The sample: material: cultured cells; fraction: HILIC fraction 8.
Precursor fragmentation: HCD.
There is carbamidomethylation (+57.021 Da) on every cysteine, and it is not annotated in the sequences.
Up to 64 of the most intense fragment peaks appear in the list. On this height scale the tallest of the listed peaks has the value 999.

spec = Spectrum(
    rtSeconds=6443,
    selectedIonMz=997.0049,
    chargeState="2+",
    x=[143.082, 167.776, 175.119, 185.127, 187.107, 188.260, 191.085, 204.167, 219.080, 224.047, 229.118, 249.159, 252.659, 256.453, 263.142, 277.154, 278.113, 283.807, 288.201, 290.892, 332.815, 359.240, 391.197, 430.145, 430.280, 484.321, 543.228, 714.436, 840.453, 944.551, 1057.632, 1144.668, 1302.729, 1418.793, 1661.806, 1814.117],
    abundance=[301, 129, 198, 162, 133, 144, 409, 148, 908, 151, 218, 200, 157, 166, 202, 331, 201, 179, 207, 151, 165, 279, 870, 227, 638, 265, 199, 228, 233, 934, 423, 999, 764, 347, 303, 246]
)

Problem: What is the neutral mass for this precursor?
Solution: The expression (m/z − 1.00728) × 2 evaluates to 1991.995 Da.

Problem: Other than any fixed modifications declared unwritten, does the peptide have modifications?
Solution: No modifications to list.

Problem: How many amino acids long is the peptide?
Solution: 19 amino acid residues.

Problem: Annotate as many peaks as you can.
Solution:
1144.668 y11
944.551 y9
219.080 b2
1302.729 y13
430.280 y4
1057.632 y10
191.085 a2
143.082 int AA
359.240 y3
229.118 int LD
288.201 y2
175.119 y1
185.127 int LA

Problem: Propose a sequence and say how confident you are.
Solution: {"SMLDEDGTSLNSSILAALR": "99%"}